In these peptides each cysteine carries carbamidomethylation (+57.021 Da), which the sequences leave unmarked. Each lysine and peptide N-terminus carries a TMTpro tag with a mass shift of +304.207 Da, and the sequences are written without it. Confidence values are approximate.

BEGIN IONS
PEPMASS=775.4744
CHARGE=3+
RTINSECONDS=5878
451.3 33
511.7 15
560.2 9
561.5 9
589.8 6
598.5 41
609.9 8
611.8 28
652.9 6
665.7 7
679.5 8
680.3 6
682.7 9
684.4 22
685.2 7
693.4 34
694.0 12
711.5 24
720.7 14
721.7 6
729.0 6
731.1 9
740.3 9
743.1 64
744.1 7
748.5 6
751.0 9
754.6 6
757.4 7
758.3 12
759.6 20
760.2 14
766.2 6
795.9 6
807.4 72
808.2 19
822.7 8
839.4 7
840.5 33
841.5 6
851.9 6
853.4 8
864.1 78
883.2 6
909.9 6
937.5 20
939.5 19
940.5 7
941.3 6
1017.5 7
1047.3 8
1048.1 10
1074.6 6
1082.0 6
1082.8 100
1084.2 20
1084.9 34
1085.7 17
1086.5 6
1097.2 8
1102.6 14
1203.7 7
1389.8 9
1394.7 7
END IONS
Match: KVGEVTYVELFK
Confidence in the match: 99%
Calculated mass: 2323.3973 Da | Intensity explained: 50% | Taxon: Mus musculus | Observed mass: 2323.401 Da
Labelled peaks: 451.3 y1; 511.7 b4 2+; 561.5 b5 2+; 598.5 y2; 611.8 b6 2+; 684.4 b7-H2O 2+; 693.4 b7 2+ or y3-H2O; 711.5 y3; 743.1 b8 2+; 807.4 b9 2+; 840.5 y4; 841.5 y4 13C; 864.1 b10 2+; 937.5 b11 2+; 939.5 y5; 940.5 y5 13C; 1102.6 y6; 1203.7 y7

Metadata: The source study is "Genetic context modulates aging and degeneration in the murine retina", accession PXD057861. Organism: Mus musculus. Conditions of this sample: material: retina; mixed conditions: nine mouse strains at 4, 12 and 18 months, both sexes, plus pooled carrier channel. The digest was prepared with trypsin. Instrument: Orbitrap Eclipse, CID. Expect fragment mass errors of up to 0.5 m/z.